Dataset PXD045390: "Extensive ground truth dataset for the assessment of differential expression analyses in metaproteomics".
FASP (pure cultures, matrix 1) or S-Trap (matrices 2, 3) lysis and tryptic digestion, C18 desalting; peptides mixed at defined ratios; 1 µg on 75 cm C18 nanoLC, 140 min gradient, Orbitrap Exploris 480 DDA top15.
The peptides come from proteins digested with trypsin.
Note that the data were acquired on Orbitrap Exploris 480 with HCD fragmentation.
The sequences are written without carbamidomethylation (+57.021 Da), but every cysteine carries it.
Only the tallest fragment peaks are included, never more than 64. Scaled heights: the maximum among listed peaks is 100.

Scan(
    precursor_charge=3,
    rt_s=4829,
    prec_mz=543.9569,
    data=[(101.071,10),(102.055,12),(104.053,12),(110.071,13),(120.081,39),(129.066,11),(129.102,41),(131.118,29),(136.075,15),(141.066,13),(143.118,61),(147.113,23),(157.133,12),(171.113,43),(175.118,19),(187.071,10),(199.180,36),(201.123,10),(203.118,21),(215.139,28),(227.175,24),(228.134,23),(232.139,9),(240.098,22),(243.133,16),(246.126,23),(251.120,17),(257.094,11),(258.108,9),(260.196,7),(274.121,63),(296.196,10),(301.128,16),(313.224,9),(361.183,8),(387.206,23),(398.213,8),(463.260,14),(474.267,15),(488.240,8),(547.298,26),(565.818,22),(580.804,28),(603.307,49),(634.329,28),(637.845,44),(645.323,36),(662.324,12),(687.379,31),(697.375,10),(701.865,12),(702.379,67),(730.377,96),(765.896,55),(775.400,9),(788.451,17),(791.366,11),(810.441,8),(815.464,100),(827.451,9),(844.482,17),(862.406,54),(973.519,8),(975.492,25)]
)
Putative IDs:
* VAGLESELESLRGNR, 90%
PTMs: none | Molecular formula: C67H116N22O25 | Explained intensity: 27% | Cleavages seen: 6 of 14 | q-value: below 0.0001 | Observed mass: 1628.849 Da
Peak assignments:
175.12,y1
580.80,y10^2
645.32,y11^2
701.87,y12^2
730.38,y13^2
765.90,y14^2
171.11,b2
228.13,b3
243.13,y4-NH3^2
634.33,b12-NH3^2
143.12,a2
102.06,imm. E
Likely also present: LLAEDPFQR [z=2] - b2 227.18, y4 547.30, y5 662.32, y6 791.37, y7 862.41, y8 975.49